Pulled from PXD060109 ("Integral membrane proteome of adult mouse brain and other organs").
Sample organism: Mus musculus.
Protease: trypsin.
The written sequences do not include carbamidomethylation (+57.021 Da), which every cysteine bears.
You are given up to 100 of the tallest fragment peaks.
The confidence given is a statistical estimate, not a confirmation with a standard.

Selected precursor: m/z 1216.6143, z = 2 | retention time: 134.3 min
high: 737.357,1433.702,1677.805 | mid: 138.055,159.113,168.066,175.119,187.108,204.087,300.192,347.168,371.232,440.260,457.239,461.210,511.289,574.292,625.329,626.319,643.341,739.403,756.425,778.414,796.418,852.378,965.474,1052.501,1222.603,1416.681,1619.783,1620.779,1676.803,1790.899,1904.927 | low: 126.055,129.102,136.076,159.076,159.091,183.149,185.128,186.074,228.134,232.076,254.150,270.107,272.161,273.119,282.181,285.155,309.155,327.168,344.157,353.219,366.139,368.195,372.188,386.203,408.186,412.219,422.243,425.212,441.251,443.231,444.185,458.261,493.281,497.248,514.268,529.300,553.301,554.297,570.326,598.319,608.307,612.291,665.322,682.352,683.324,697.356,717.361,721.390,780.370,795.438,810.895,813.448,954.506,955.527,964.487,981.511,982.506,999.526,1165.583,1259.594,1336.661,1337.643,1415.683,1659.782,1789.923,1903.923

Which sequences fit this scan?
SVLASANLGWPNGLSIDYLNGDR
Estimated confidence: secure, 99%

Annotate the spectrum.
136.08  imm. Y
159.08  int AS
159.09  imm. W
159.11  a2
175.12  y1
185.13  int LA
187.11  b2
228.13  int NL
254.15  int LAS-H2O
272.16  int LAS
273.12  y2-NH3
282.18  b3-H2O
285.16  int NLG
300.19  b3
344.16  int ASAN
347.17  y3
353.22  b4-H2O
371.23  b4
372.19  int NGLS
386.20  int SANL
444.19  y4-NH3
458.26  b5
461.21  y4
511.29  b6-H2O
529.30  b6
574.29  y5
625.33  b7-H2O
626.32  b7-NH3
643.34  b7
717.36  y13 2+
737.36  y6
739.40  b8-NH3
756.43  b8
795.44  b9-H2O
796.42  b9-NH3
813.45  b9
852.38  y7
965.47  y8
981.51  b10-H2O
982.51  b10-NH3
999.53  b10
1052.50  y9
1165.58  y10
1222.60  y11
1336.66  y12
1415.68  y13-H2O
1416.68  y13-NH3
1433.70  y13
1619.78  y14
1620.78  y14 iso1
1659.78  y15-NH3
1676.80  y15
1677.81  y15 iso1
1903.92  y17
1904.93  y17 iso1

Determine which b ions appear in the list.
b2, b3, b4, b5, b6, b7, b8, b9 and b10.

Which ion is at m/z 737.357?
Identity of m/z 737.357: y6 - the last 6 residues (YLNGDR), charge 1+.

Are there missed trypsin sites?
The peptide contains none.